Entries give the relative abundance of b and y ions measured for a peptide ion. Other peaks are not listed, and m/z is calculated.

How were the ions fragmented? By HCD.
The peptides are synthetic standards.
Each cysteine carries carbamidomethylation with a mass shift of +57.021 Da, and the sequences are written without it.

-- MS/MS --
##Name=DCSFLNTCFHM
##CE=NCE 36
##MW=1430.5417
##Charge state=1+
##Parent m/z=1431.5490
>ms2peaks
922.39 | 4 y(7),
838.34 | 6 b(7),
809.31 | 13 y(6),
737.29 | 3 b(6),
695.26 | 19 y(5),
623.25 | 15 b(5),
594.22 | 25 y(4),
510.17 | 15 b(4),
434.19 | 22 y(3),
363.10 | 24 b(3),
287.12 | 100 y(2),
276.06 | 18 b(2)

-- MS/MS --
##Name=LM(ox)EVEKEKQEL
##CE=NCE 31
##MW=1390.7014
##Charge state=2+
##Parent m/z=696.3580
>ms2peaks
1131.57 | 12 b(9),
1003.51 | 100 b(8),
875.42 | 76 b(7),
746.38 | 45 b(6),
646.34 | 24 y(5),
639.82 | 25 y(10)^2,
630.81 | 89 b(10)^2,
566.30 | 58 y(9)^2,
517.30 | 32 y(4),
502.26 | 7 b(8)^2,
489.24 | 9 b(4),
390.17 | 7 b(3),
389.20 | 18 y(3),
261.13 | 4 b(2),
132.10 | 26 y(1)

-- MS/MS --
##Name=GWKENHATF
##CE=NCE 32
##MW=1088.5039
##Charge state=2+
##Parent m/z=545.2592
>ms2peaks
924.43 | 11 b(8),
846.41 | 100 y(7),
823.38 | 44 b(7),
752.35 | 38 b(6),
718.32 | 31 y(6),
615.29 | 14 b(5),
589.27 | 13 y(5),
516.75 | 15 y(8)^2,
501.25 | 14 b(4),
475.23 | 15 y(4),
462.72 | 54 b(8)^2,
423.71 | 33 y(7)^2,
412.20 | 43 b(7)^2,
376.68 | 72 b(6)^2,
267.13 | 81 y(2),
244.11 | 75 b(2),
166.09 | 56 y(1)

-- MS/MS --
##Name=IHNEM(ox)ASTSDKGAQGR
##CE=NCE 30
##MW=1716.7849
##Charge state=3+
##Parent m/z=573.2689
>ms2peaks
1006.49 | 2 y(10),
919.46 | 3 y(9),
818.41 | 7 y(8),
802.86 | 3 y(15)^2,
734.33 | 100 y(14)^2,
731.38 | 2 y(7),
677.31 | 12 y(13)^2,
616.35 | 9 y(6),
612.79 | 10 y(12)^2,
488.26 | 31 y(5),
431.24 | 3 y(4),
409.71 | 2 y(8)^2,
365.19 | 3 b(3),
308.68 | 10 y(6)^2,
251.15 | 52 b(2)

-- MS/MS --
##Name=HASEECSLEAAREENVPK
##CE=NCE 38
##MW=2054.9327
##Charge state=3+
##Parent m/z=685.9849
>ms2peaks
1255.66 | 3 y(11),
1142.58 | 7 y(10),
1043.41 | 4 b(9),
1013.54 | 6 y(9),
959.94 | 3 y(17)^2,
942.50 | 2 y(8),
924.43 | 2 y(16)^2,
914.37 | 3 b(8),
906.89 | 5 b(16)^2,
857.36 | 38 b(15)^2,
801.28 | 5 b(7),
800.34 | 18 b(14)^2,
735.82 | 3 b(13)^2,
714.25 | 3 b(6),
554.22 | 8 b(5),
425.18 | 7 b(4),
343.23 | 3 y(3),
296.14 | 5 b(3),
244.17 | 100 y(2),
209.10 | 87 b(2),
147.11 | 24 y(1)

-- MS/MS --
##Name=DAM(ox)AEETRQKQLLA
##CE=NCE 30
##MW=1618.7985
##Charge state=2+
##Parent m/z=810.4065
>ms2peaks
1286.71 | 25 y(11),
1215.67 | 22 y(10),
1176.53 | 24 b(10),
1086.63 | 19 y(9),
1048.44 | 18 b(9),
957.58 | 23 y(8),
920.38 | 18 b(8),
765.88 | 69 b(13)^2,
752.89 | 15 y(13)^2,
717.37 | 21 y(12)^2,
709.34 | 100 b(12)^2,
652.80 | 74 b(11)^2,
534.19 | 21 b(5),
405.14 | 23 b(4),
334.11 | 57 b(3),
203.14 | 10 y(2),
187.07 | 15 b(2)